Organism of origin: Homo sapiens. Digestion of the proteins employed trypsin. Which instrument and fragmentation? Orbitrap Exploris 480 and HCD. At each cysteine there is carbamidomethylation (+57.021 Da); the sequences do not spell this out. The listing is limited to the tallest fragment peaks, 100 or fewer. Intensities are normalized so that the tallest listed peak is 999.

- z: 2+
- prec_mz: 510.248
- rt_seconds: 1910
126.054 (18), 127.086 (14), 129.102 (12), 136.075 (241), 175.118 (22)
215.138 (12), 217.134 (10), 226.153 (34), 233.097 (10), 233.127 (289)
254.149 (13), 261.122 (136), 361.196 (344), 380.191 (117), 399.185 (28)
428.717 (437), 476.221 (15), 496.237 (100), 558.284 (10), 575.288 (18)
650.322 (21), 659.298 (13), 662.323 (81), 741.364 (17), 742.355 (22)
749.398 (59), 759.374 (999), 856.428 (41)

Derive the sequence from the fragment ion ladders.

The neutral mass calculated from the precursor m/z 510.248 and charge 2+ is 1018.481 Da.

Series: y; read from: C-terminus; start: water plus a proton (19.018):
y1 175.118: +156.100 = R
y2 361.196: +186.078 = W
y3 476.221: +115.025 = D
y4 575.288: +99.067 = V
y5 662.323: +87.035 = S
y6 759.374: +97.051 = P
y7 856.428: +97.054 = P
How far from the last y ion to MH+? 163.06 = Y

b-ion series, N-terminus onward, starting at 1.007 (a proton):
b2 261.122: +260.115 = a gap, perhaps L/I + M(+15.99), or P + Y
b ion 659.298: +398.176 = a gap, not read here
From the final b ion to the full peptide (MH+, water subtracted): 342.18 = a gap, perhaps R + W

The peptide matched here is YPPSVDWR; its mass is calculated as 1018.487 Da.

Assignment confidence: almost certain
Fragment annotation:
| m/z | ion |
|---|---|
| 136.075 | immonium Y |
| 175.118 | y1 |
| 233.127 | a2 |
| 261.122 | b2 |
| 361.196 | y2 |
| 380.191 | y6++ |
| 399.185 | int. PSVD |
| 428.717 | y7++ |
| 476.221 | y3 |
| 496.237 | int. PPSVD |
| 575.288 | y4 |
| 659.298 | b6 |
| 662.323 | y5 |
| 741.364 | y6-H2O |
| 742.355 | y6-NH3 |
| 759.374 | y6 |
| 856.428 | y7 |